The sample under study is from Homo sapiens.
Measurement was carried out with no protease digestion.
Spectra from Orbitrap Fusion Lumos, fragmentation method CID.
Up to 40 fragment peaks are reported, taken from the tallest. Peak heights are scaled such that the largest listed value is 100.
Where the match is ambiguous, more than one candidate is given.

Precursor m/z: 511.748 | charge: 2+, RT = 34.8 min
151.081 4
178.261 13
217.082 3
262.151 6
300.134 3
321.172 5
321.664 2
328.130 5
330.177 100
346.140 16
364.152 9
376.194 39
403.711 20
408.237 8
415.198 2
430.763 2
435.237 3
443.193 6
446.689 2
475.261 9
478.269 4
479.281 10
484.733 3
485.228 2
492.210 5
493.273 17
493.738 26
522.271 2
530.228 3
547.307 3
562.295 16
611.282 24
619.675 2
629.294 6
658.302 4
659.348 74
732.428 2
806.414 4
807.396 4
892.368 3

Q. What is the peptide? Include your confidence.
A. ESFPSVNSR
Match confidence: 0.99

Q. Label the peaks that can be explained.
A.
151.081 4 n/a
178.261 13 n/a
217.082 3 b_2
262.151 6 y_2
300.134 3 n/a
321.172 5 y_6-18^2+
321.664 2 y_6-17^2+
328.130 5 n/a
330.177 100 y_6^2+
346.140 16 b_3-18
364.152 9 b_3
376.194 39 y_3
403.711 20 y_7^2+
408.237 8 n/a
415.198 2 n/a
430.763 2 n/a
435.237 3 n/a
443.193 6 b_4-18
446.689 2 n/a
475.261 9 y_4
478.269 4 n/a
479.281 10 n/a
484.733 3 n/a
485.228 2 n/a
492.210 5 n/a
493.273 17 n/a
493.738 26 n/a
522.271 2 n/a
530.228 3 b_5-18
547.307 3 n/a
562.295 16 y_5
611.282 24 n/a
619.675 2 n/a
629.294 6 b_6-18
658.302 4 n/a
659.348 74 y_6
732.428 2 n/a
806.414 4 y_7
807.396 4 n/a
892.368 3 n/a